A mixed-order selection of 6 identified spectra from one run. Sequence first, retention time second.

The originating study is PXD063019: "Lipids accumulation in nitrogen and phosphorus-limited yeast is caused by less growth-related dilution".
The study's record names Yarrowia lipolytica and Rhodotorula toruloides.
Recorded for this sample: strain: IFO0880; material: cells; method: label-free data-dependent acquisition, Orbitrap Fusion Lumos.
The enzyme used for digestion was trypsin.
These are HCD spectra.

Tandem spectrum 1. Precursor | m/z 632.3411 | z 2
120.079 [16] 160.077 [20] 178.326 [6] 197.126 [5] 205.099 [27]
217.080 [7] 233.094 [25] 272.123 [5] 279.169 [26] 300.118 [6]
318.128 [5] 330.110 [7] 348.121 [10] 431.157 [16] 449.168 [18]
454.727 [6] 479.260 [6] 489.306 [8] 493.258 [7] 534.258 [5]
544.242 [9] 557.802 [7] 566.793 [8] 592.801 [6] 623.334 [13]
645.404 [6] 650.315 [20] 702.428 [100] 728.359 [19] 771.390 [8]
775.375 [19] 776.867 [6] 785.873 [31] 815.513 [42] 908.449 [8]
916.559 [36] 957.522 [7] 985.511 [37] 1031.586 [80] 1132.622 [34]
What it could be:
* MTDTIGRPIFL (0.99)
Assigned peaks:
  279.169 y2
  489.306 y4
  645.404 y5
  702.428 y6
  815.513 y7
  916.559 y8
  1031.586 y9
  1132.622 y10
  233.094 b2
  348.121 b3
  449.168 b4
  775.375 b7
  985.511 b9
  493.258 b9^2
  566.793 b10^2
  330.110 b3-H2O
  431.157 b4-H2O
  544.242 b5-H2O
  205.099 a2
  957.522 a9
  623.334 precursor-H2O^2
  217.080 TD internal
  300.118 TDT-H2O internal
  318.128 TDT internal
  120.079 imm F
Retention time: 74.5 min

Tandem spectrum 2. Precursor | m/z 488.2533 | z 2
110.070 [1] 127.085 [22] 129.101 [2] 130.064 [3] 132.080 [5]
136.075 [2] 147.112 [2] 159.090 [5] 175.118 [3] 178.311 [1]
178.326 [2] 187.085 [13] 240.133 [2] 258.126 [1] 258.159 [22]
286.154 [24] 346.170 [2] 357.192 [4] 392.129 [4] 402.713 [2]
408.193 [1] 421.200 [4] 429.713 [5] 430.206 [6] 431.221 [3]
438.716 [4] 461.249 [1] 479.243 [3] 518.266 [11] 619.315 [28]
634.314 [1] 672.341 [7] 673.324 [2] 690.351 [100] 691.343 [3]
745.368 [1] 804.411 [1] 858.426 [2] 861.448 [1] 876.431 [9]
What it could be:
* VWATGNTAR (0.99)
Assigned peaks:
  175.118 y1
  461.249 y4
  518.266 y5
  619.315 y6
  690.351 y7
  876.431 y8
  438.716 y8^2
  286.154 b2
  357.192 b3
  672.341 y7-H2O
  673.324 y7-NH3
  858.426 y8-H2O
  429.713 y8-H2O^2
  430.206 y8-NH3^2
  258.159 a2
  479.243 precursor-H2O^2
  159.090 imm W
Retention time: 23.4 min

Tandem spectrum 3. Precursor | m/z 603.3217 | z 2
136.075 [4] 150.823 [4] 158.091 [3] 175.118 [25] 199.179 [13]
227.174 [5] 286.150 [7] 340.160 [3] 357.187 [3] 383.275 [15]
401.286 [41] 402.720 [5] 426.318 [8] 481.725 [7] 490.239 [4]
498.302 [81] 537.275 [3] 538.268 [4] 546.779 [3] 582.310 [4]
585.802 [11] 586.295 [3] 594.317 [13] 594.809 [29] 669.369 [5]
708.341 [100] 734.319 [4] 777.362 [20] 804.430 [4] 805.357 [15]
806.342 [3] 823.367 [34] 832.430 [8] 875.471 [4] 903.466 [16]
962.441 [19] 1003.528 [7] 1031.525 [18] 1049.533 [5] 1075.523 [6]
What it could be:
* LLRN[+0.9840]GNYAQR (0.99)
Assigned peaks:
  175.118 y1
  537.275 y4
  708.341 y6
  823.367 y7
  490.239 y8^2
  546.779 y9^2
  227.174 b2
  383.275 b3
  498.302 b4
  669.369 b6
  832.430 b7
  903.466 b8
  1031.525 b9
  158.091 y1-NH3
  286.150 y2-NH3
  357.187 y3-NH3
  806.342 y7-NH3
  962.441 y8-NH3
  481.725 y8-NH3^2
  1075.523 y9-NH3
  538.268 y9-NH3^2
  199.179 a2
  804.430 a7
  875.471 a8
  1003.528 a9
  594.317 precursor-H2O^2
  594.809 precursor-NH3^2
  136.075 imm Y
Retention time: 22.3 min

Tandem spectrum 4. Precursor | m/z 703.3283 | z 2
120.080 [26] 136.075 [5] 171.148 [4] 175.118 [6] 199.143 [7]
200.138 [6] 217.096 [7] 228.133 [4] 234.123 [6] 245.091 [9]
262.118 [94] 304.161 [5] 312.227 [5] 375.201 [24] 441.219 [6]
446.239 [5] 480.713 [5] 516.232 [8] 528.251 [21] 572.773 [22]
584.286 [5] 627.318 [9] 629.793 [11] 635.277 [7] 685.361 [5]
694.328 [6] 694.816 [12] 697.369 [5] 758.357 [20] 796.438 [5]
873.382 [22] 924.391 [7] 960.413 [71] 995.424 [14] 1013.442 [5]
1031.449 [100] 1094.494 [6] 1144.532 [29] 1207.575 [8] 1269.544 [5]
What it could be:
* FNIASDMVSHER (0.99)
Assigned peaks:
  175.118 y1
  304.161 y2
  441.219 y3
  528.251 y4
  627.318 y5
  758.357 y6
  873.382 y7
  960.413 y8
  480.713 y8^2
  1031.449 y9
  516.232 y9^2
  1144.532 y10
  572.773 y10^2
  629.793 y11^2
  262.118 b2
  375.201 b3
  446.239 b4
  1013.442 y9-H2O
  245.091 b2-NH3
  234.123 a2
  694.328 precursor-H2O^2
  694.816 precursor-NH3^2
  200.138 NI-CO internal
  228.133 NI internal
  120.080 imm F
Retention time: 57.4 min

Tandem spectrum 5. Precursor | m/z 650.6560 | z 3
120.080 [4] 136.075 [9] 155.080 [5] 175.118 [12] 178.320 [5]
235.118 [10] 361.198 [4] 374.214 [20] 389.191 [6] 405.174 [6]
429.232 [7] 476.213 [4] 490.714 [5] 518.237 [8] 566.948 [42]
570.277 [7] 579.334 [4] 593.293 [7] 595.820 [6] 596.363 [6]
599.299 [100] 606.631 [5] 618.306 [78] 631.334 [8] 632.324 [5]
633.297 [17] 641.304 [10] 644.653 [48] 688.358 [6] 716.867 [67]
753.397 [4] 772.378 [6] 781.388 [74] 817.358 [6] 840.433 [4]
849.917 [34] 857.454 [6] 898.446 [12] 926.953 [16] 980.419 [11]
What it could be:
* PGPHEGNAGYLSSSPARPR (0.99)
Assigned peaks:
  175.118 y1
  596.363 y5
  857.454 y8
  429.232 y8^2
  595.820 y11^2
  631.334 y12^2
  688.358 y13^2
  716.867 y14^2
  781.388 y15^2
  849.917 y16^2
  566.948 y16^3
  898.446 y17^2
  599.299 y17^3
  926.953 y18^2
  618.306 y18^3
  155.080 b2
  389.191 b4
  518.237 b5
  817.358 b9
  980.419 b10
  490.714 b10^2
  579.334 y5-NH3
  753.397 y7-NH3
  840.433 y8-NH3
  772.378 y15-H2O^2
  361.198 a4
  644.653 precursor-H2O^3
  235.118 PH internal
  136.075 imm Y
Retention time: 30.3 min

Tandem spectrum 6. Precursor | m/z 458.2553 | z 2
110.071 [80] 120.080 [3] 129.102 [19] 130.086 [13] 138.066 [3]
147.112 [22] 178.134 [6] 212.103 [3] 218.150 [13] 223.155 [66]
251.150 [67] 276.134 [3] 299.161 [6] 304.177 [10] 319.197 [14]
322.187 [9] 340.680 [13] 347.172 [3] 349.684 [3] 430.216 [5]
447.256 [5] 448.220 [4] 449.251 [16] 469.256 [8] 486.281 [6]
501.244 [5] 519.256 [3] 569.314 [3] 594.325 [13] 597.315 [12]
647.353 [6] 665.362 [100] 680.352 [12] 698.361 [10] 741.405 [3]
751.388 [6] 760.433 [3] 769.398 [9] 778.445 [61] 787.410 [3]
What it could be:
* HLAFQTAK (0.99)
Assigned peaks:
  147.112 y1
  218.150 y2
  319.197 y3
  447.256 y4
  594.325 y5
  665.362 y6
  778.445 y7
  251.150 b2
  322.187 b3
  469.256 b4
  597.315 b5
  299.161 b5^2
  698.361 b6
  349.684 b6^2
  769.398 b7
  129.102 y1-H2O
  130.086 y1-NH3
  647.353 y6-H2O
  760.433 y7-H2O
  304.177 b3-H2O
  680.352 b6-H2O
  340.680 b6-H2O^2
  751.388 b7-H2O
  223.155 a2
  741.405 a7
  449.251 precursor-H2O^2
  276.134 FQ internal
  347.172 AFQ internal
  448.220 AFQT internal
  110.071 imm H
  120.080 imm F
Retention time: 24.3 min